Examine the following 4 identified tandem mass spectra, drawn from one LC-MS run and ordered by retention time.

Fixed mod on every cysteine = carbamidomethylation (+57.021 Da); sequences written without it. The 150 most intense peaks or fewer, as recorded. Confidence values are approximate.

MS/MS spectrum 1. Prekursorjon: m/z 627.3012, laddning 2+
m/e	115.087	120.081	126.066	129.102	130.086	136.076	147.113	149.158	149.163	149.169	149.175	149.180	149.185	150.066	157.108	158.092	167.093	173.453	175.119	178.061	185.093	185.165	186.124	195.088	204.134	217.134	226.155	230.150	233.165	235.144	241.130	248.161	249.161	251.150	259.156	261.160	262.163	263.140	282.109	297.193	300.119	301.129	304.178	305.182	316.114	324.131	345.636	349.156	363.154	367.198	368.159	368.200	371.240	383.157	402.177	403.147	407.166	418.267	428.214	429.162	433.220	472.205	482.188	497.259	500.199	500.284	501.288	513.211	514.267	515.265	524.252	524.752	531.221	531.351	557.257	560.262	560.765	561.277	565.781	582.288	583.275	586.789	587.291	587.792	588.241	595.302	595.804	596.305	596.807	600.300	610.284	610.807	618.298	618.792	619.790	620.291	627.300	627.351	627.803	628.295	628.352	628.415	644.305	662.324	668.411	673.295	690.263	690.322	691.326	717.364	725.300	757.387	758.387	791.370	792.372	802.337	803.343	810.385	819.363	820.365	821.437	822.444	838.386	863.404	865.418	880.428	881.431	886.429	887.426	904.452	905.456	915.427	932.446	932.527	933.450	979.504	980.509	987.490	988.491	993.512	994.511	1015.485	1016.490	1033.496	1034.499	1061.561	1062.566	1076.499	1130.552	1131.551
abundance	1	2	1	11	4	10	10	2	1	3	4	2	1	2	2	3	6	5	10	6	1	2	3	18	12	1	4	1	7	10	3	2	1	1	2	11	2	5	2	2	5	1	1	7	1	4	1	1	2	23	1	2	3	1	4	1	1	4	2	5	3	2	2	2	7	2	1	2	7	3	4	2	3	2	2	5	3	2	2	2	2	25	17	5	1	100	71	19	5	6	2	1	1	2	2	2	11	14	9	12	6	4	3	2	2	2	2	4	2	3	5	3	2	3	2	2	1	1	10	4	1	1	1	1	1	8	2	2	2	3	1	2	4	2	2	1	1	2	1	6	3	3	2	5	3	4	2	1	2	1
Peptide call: RFEQEELM[Oxidation]R (very likely)
Identified fragments: F immonium (120.081), y1-H2O+ (157.108), y1-NH3+ (158.092), y1+ (175.119), b2+ (304.178), y3-CH4SO+ (371.240), b3+ (433.220), y4-CH4SO+ (500.284), y4-CH4SO+ M+1 (501.288), b4+ (561.277), precursor-CH4SO++ (595.302), precursor-CH4SO++ M+1 (595.804), precursor-CH4SO++ M+2 (596.305), precursor-CH4SO++ M+3 (596.807), precursor-H2O++ (618.298), precursor-NH3++ (618.792), precursor++ (627.300), precursor++ M+1 (627.803), a5+ (662.324), b5-NH3+ (673.295), b5+ (690.322), b5+ M+1 (691.326), y6-CH4SO+ (757.387), y6-CH4SO+ M+1 (758.387), a6+ (791.370), a6+ M+1 (792.372), b6-NH3+ (802.337), b6-NH3+ M+1 (803.343), b6+ (819.363), b6+ M+1 (820.365), y7-CH4SO+ (886.429), y7-CH4SO+ M+1 (887.426), a7+ (904.452), a7+ M+1 (905.456), b7-NH3+ (915.427), b7+ (932.446), b7+ M+1 (933.450), b8-CH4SO+ (1015.485), b8-CH4SO+ M+1 (1016.490), y8-CH4SO+ (1033.496), y8-CH4SO+ M+1 (1034.499)

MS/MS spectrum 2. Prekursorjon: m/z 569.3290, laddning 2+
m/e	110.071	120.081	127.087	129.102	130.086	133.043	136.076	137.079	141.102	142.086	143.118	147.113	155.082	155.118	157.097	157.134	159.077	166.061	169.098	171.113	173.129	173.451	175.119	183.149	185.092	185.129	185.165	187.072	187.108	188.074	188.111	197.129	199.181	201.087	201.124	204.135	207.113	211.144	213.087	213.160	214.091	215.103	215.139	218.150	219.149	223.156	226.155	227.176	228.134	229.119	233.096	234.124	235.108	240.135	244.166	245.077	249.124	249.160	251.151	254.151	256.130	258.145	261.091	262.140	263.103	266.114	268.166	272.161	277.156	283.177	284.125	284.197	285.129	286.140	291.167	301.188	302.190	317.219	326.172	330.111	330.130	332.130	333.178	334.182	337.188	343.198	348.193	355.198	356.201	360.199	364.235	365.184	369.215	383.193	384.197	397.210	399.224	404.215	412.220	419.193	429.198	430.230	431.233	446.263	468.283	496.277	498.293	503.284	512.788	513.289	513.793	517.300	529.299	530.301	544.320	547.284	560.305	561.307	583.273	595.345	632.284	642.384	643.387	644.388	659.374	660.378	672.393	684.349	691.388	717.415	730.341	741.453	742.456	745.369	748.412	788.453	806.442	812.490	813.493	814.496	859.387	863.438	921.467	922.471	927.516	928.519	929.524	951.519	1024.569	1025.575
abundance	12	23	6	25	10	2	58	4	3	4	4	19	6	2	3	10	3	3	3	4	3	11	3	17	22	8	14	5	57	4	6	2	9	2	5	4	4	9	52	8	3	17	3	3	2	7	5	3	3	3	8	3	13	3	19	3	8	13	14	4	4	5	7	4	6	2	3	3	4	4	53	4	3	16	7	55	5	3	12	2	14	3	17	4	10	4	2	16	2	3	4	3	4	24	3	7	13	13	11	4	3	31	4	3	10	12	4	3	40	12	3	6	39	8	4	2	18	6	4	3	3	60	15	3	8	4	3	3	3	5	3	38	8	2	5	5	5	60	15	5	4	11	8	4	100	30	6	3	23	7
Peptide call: LPDAVIVEGPK (near certain)
Identified fragments: int(GP-CO) (127.087), y1-H2O+ (129.102), y1-NH3+ (130.086), int(AV-CO) (143.118), y1+ (147.113), int(GP) (155.082), int(DA-CO) (159.077), int(AV) (171.113), a2+ (183.149), int(PD-CO) (185.092), int(VI-CO) (185.165), int(DA) (187.072), int(VE-CO) (201.124), b2+ (211.144), int(PD) (213.087), int(VI) (213.160), int(PD) M+1 (214.091), y2-H2O+ (226.155), int(VE) (229.119), y2+ (244.166), y3-H2O+ (283.177), int(PDA) (284.125), int(AVI) (284.197), int(PDA) M+1 (285.129), int(DAV) (286.140), y3+ (301.188), y3+ M+1 (302.190), b3+ (326.172), a4+ (369.215), int(PDAV) (383.193), int(PDAV) M+1 (384.197), b4+ (397.210), int(DAVI) (399.224), y4-H2O+ (412.220), y4+ (430.230), y4+ M+1 (431.233), a5+ (468.283), b5+ (496.277), y10++ (512.788), y10++ M+1 (513.289), y10++ M+2 (513.793), y5+ (529.299), y5+ M+1 (530.301), int(PDAVIV) (595.345), y6+ (642.384), y6+ M+1 (643.387), y6+ M+2 (644.388), y7+ (741.453), y7+ M+1 (742.456), y8+ (812.490), y8+ M+1 (813.493), y8+ M+2 (814.496), y9+ (927.516), y9+ M+1 (928.519), y9+ M+2 (929.524), y10+ (1024.569), y10+ M+1 (1025.575)

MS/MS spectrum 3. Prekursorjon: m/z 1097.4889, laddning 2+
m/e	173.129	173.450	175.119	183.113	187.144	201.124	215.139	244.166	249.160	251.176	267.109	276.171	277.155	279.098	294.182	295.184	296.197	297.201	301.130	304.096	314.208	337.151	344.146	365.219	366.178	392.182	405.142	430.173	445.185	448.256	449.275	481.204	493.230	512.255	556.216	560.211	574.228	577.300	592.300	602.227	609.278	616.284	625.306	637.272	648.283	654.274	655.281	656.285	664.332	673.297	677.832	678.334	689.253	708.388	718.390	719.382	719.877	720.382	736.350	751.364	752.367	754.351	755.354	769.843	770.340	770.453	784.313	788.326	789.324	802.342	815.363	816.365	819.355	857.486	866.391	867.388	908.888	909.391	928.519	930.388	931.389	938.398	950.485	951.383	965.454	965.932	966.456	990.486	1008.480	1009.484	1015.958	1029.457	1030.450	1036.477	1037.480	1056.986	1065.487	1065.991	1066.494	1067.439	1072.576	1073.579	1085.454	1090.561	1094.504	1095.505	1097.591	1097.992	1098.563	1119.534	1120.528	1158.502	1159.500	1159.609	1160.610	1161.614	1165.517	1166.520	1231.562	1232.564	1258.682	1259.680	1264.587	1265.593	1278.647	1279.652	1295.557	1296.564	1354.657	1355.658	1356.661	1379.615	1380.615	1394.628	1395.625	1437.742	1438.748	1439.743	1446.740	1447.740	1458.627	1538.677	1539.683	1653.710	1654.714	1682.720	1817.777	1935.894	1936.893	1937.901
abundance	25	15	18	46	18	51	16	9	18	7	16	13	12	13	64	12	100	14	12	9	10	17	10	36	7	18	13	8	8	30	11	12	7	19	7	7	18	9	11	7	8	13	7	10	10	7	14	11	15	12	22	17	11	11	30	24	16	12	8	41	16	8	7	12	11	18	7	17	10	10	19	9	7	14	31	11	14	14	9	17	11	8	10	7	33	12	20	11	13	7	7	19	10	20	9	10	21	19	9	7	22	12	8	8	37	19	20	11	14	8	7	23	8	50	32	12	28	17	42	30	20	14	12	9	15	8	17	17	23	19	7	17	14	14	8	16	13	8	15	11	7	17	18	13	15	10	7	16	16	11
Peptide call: VTLYDGSYHEVDSSEM[Oxidation]AFK (near certain)
Identified fragments: a2+ (173.129), b2-H2O+ (183.113), b2+ (201.124), y2-H2O+ (276.171), y2-NH3+ (277.155), y2+ (294.182), y2+ M+1 (295.184), b3-H2O+ (296.197), b3-H2O+ M+1 (297.201), b3+ (314.208), int(EVD) (344.146), y3+ (365.219), int(HEV) (366.178), int(LYD) (392.182), int(YHE) (430.173), int(GSYH) (445.185), y4-CH4SO+ (448.256), int(HEVD) (481.204), int(TLYD) (493.230), y4+ (512.255), y5-CH4SO+ (577.300), b5+ (592.300), y11-CH4SO++ (616.284), y11++ (648.283), y6-CH4SO+ (664.332), b7+ (736.350), y7-CH4SO+ (751.364), y7-CH4SO+ M+1 (752.367), y7+ (815.363), y7+ M+1 (816.365), y8-CH4SO+ (866.391), y8-CH4SO+ M+1 (867.388), y8+ (930.388), y8+ M+1 (931.389), y9-CH4SO+ (965.454), y9-CH4SO+ M+1 (966.456), a9+ (1008.480), a9+ M+1 (1009.484), y9+ (1029.457), b9+ (1036.477), b9+ M+1 (1037.480), precursor-CH4SO++ (1065.487), precursor-CH4SO++ M+1 (1065.991), precursor-CH4SO++ M+2 (1066.494), y10-CH4SO+ (1094.504), y10-CH4SO+ M+1 (1095.505), y10+ (1158.502), y10+ M+1 (1159.500), b10+ (1165.517), b10+ M+1 (1166.520), y11-CH4SO+ (1231.562), y11-CH4SO+ M+1 (1232.564), b11+ (1264.587), b11+ M+1 (1265.593), y11+ (1295.557), y11+ M+1 (1296.564), b12+ (1379.615), b12+ M+1 (1380.615), y12-CH4SO+ (1394.628), y12-CH4SO+ M+1 (1395.625), y12+ (1458.627), y14-CH4SO+ (1538.677), y14-CH4SO+ M+1 (1539.683), y15-CH4SO+ (1653.710), y15-CH4SO+ M+1 (1654.714), b15+ (1682.720)

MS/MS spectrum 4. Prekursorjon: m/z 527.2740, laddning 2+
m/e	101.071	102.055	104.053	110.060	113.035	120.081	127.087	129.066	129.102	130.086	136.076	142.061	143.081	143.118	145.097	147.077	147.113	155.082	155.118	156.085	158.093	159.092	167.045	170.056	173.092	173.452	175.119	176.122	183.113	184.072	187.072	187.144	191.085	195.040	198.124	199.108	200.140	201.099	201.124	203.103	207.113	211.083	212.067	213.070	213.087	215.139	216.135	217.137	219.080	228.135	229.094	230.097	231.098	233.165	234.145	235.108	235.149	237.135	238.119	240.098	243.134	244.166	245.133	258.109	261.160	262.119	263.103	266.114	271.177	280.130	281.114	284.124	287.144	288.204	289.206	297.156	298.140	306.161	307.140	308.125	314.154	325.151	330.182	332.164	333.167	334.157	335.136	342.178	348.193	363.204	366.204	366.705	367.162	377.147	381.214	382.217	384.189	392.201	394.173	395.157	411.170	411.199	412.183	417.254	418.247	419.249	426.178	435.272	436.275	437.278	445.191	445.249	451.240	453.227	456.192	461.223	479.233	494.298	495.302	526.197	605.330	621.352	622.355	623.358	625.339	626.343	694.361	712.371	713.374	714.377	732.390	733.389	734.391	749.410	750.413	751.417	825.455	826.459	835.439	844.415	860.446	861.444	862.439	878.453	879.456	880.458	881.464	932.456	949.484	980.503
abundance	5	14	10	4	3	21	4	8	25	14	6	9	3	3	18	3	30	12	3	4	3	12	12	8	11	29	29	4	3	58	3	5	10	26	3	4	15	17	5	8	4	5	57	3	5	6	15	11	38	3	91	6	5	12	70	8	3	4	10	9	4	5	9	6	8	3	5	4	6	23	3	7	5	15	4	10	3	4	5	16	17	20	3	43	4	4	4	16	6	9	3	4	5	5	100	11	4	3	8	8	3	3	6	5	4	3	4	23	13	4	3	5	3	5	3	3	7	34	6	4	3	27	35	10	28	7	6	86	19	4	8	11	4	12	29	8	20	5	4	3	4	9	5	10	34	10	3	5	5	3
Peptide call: NNISMIFSK (near certain)
Identified fragments: M immonium (104.053), F immonium (120.081), y1-H2O+ (129.102), y1-NH3+ (130.086), y1+ (147.113), int(IS-H2O) (183.113), int(SM-CO) (191.085), int(NI-CO) (200.140), a2+ (201.099), int(IS) (201.124), int(FS-CO) (207.113), b2-H2O+ (211.083), b2-NH3+ (212.067), b2-NH3+ M+1 (213.070), y2-H2O+ (216.135), int(MI-CO) (217.137), int(SM) (219.080), int(NI) (228.135), b2+ (229.094), b2+ M+1 (230.097), int(IF-CO) (233.165), y2+ (234.145), int(FS) (235.108), y2+ M+1 (235.149), int(MI) (245.133), int(IF) (261.160), int(ISM-H2O) (314.154), b3-NH3+ (325.151), int(IFS-H2O) (330.182), int(ISM) (332.164), int(ISM) M+1 (333.167), b3+ (342.178), int(IFS) (348.193), y3-H2O+ (363.204), y3+ (381.214), y3+ M+1 (382.217), int(MIF) (392.201), b4-H2O+ (411.199), b4-NH3+ (412.183), int(ISMI) (445.249), int(SMIF) (479.233), y4+ (494.298), y4+ M+1 (495.302), y5+ (625.339), y5+ M+1 (626.343), y6-H2O+ (694.361), y6+ (712.371), y6+ M+1 (713.374), y6+ M+2 (714.377), y7+ (825.455), y7+ M+1 (826.459)
Apparently also in the isolation window: ATEQWFIR (2+), giving b2+ (173.092), y1+ (175.119), y2+ (288.204), y3+ (435.272), y4+ (621.352), y5+ (749.410), y6+ (878.453)

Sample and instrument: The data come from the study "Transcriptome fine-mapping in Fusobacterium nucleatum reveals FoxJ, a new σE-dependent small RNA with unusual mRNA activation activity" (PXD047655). The sample was obtained from Fusobacterium nucleatum subsp. nucleatum ATCC 23726. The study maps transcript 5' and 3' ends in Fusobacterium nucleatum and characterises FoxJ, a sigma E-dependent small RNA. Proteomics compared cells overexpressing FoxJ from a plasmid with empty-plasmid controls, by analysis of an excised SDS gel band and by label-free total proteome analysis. Sample conditions: strain: ATCC 23726; material: cells; genome: NZ_CP028109.1. Protein digestion was performed with trypsin. Mass spectrometer Orbitrap Fusion, fragmentation HCD.